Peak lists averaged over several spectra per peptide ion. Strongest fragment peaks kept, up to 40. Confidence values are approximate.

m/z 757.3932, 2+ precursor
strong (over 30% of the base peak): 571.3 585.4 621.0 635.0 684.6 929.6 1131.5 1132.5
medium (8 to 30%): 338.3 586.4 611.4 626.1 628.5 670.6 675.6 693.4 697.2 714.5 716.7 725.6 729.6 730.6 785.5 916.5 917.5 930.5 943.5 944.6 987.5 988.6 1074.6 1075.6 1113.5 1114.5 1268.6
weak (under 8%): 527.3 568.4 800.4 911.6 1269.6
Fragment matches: y5 (527.3), y7 +MA (729.6), y8 +A (800.4), y9 +E (929.6), b5 (585.4), b6 +E (714.5), b7 +A (785.5), b8 +M (916.5), b9 +A (987.5), b10 +S (1074.6), b11 +G (1131.5), b12 +H (1268.6), b12^2 (635.0), b13^2 +V (684.6), y9-H2O (911.6), y13-H2O^2 (670.6), b5-NH3 (568.4), b11-H2O (1113.5), b5 13C (586.4), y7 13C (730.6), b8 13C (917.5), y9 13C (930.5), b9 13C (988.6), b10 13C (1075.6), b11 13C (1132.5), b12 13C (1269.6)
Top candidate: RISLDEAMASGHVK, very high, 99%
Mods: none; Calculated mass: 1512.7719 Da; Bond coverage: 9 of 13; Source protein: Phosphoglucomutase (pgm, P36938); Position in protein: 190-203

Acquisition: Material from Escherichia coli was analysed. Fragmented by CID. Fragment tolerance: 0.5 m/z.